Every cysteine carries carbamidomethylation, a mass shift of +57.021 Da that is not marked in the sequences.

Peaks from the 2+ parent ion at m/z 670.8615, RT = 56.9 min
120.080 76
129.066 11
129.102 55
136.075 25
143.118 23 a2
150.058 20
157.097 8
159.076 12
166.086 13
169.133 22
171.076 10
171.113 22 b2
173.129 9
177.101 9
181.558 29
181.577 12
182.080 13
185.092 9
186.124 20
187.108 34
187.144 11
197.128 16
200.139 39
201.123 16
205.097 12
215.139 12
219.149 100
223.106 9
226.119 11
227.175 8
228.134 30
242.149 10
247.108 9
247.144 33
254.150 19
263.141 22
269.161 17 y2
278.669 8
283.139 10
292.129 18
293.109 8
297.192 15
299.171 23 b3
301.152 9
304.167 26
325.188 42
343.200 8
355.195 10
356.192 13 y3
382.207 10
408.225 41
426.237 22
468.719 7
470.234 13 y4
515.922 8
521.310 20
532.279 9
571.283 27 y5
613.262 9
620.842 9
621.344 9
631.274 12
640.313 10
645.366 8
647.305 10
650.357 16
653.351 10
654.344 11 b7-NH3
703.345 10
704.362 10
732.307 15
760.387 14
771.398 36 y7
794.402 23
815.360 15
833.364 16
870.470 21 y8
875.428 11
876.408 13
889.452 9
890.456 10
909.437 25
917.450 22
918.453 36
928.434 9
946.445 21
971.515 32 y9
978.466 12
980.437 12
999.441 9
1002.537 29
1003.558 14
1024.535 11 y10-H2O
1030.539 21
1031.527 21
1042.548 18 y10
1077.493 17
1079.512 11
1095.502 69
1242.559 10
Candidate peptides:
#1 GLQATVTVTNSHL: probable, 90%
Mods: none | Formula: C57H97N17O20 | Calculated monoisotopic mass: 1339.7096 Da | Mass error: -0.8 ppm | Explained intensity: 14% | Cleavages seen: 9 of 12 | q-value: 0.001 | Source protein: Histone deacetylase 5 (HDAC5, Q9UQL6) | Observed mass: 1339.708 Da | Order not fixed by the main ion series: G1-L2, T7-V8, H12-L13

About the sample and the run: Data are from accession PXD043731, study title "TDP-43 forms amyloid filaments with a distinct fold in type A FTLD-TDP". Organism: Homo sapiens. The digestion used chymotrypsin. The fragmentation method was HCD, and the measurements were made on Orbitrap Eclipse.